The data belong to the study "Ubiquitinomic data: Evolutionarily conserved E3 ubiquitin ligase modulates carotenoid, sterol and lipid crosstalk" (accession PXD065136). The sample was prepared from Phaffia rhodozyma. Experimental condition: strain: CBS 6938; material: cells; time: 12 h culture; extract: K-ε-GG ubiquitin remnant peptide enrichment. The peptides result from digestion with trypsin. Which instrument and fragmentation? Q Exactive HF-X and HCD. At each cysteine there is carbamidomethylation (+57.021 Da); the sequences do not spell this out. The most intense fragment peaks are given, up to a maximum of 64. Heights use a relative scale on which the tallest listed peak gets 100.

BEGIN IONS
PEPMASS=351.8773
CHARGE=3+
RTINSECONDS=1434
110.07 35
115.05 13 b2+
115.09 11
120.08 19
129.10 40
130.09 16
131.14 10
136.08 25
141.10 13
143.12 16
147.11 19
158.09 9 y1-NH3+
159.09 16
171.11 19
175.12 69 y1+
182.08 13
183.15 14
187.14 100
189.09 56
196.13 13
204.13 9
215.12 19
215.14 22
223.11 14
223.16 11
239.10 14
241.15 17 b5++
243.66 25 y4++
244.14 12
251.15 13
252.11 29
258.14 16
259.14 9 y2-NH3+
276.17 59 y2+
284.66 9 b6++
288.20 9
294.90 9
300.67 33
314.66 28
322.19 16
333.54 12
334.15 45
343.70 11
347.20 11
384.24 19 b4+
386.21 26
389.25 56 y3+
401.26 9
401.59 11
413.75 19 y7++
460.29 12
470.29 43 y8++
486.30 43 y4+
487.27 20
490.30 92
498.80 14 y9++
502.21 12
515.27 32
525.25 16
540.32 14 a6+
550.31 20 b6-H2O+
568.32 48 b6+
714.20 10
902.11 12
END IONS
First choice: GGLRPSPITR
Probability: 99%
Modifications: none | Molecular formula: C45H80N16O13 | Theoretical neutral mass: 1052.6091 Da | Precursor mass error: +0.9 ppm | Intensity explained: 32% | Bond coverage: 9 of 9 | Source protein: methionine--tRNA ligase (A0A0F7SKF8) | Position in protein: 265-274 | Protein's organism: Phaffia rhodozyma | Precursor neutral mass: 1052.610 Da | Stretches of unproven order: none